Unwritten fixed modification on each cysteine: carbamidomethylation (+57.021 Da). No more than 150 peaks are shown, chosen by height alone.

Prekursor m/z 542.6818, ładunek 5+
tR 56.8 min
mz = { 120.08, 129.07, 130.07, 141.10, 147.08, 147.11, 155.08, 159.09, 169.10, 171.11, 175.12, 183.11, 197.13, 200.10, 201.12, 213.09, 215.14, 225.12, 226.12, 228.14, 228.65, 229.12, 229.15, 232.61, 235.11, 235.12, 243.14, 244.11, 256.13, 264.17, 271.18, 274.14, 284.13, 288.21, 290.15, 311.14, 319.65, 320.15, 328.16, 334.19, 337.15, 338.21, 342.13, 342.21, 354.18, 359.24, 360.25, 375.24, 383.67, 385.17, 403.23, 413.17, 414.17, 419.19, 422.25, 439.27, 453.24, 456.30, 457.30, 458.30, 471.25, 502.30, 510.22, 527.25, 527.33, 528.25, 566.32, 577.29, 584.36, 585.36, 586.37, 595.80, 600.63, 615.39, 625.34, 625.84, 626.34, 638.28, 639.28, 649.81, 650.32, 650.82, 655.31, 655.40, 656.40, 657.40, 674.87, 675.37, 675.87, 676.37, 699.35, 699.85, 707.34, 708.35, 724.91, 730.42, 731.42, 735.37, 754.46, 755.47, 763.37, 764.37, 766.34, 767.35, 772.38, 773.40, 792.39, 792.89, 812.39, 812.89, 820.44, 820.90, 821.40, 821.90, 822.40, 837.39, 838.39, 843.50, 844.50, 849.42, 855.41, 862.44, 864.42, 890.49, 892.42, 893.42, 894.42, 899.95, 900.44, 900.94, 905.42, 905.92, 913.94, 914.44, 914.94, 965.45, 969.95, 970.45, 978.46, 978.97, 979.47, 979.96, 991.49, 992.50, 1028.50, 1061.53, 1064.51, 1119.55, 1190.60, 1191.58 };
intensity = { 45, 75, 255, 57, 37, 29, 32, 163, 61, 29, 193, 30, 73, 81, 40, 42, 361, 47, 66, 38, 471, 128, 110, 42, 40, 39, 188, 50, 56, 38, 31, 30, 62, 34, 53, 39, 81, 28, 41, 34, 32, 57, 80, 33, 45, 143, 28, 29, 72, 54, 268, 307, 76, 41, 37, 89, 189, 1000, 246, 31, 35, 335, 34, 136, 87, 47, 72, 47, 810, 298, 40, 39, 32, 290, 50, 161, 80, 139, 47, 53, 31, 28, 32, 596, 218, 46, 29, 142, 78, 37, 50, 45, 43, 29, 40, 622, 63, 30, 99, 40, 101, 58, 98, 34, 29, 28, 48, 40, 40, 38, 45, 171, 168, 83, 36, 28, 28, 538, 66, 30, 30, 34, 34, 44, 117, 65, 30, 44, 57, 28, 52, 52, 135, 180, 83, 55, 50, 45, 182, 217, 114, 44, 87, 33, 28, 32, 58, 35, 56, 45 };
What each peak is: y1 +R (175.12); y2 +L (288.21); y3 +A (359.24); y4 +P (456.30); y4++ (228.65); y5 +A (527.33); y5++ (264.17); y6 +G (584.36); y7 +A (655.40); y8 +V (754.46); b2 +AP (169.10); b3 +D (284.13); b4 +E (413.17); b5 +P (510.22); b6 +Q (638.28); b7 +Q (766.34); b8 +A (837.39); b10 +QV (1064.51); b12++ +PH (649.81); b13++ +V (699.35); b14++ +W (792.39); b15++ +G (820.90); b16++ +W (913.94); b17++ +E (978.46); y2-NH3 (271.18); y4-NH3 (439.27); b15-NH3++ (812.39); b16-NH3++ (905.42); b17-NH3++ (969.95); a2 (141.10); a3 (256.13); a4 (385.17); AG internal (129.07); VA internal (171.11); VP internal (197.13); QA internal (200.10); EV-CO internal (201.12); PD internal (213.09); PQ internal (226.12); QV internal (228.14); EV internal (229.12); PH internal (235.12); WG internal (244.11); VPH internal (334.19); PDE internal (342.13); PQQ internal (354.18); PHVWG internal (577.29); PHVWGW internal (763.37); immonium W (159.09); y4++ 13C (229.15); y3 13C (360.25); b4 13C (414.17); y4 13C (457.30); y4 13C2 (458.30); y6 13C (585.36); y6 13C2 (586.37); b6 13C (639.28); b12++ 13C (650.32); b12++ 13C2 (650.82); y7 13C (656.40); y7 13C2 (657.40); b13++ 13C (699.85); y8 13C (755.47); PHVWGW internal 13C (764.37); b7 13C (767.35); b14++ 13C (792.89); b15-NH3++ 13C (812.89); b15++ 13C (821.40); b15++ 13C2 (821.90); b15++ 13C3 (822.40); b8 13C (838.39); b16-NH3++ 13C (905.92); b16++ 13C (914.44); b16++ 13C2 (914.94); b17-NH3++ 13C (970.45); b17++ 13C (978.97); b17++ 13C2 (979.47); b17++ 13C3 (979.96)
Putative peptide: APDEPQQAQVPHVWGWEVAGAPALR
Confidence: near certain
Modified residues: none | Calculated mass: 2708.3459 Da | Share of listed intensity explained: 59% | Backbone bonds with an ion: 21 of 24 | Species: Homo sapiens | Measured neutral mass: 2708.373 Da | Order not shown by the fragments: A1-P2, Q9-V10, P11-H12

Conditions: Sample species: Homo sapiens. Proteolysis: trypsin. Fragmentation type: HCD.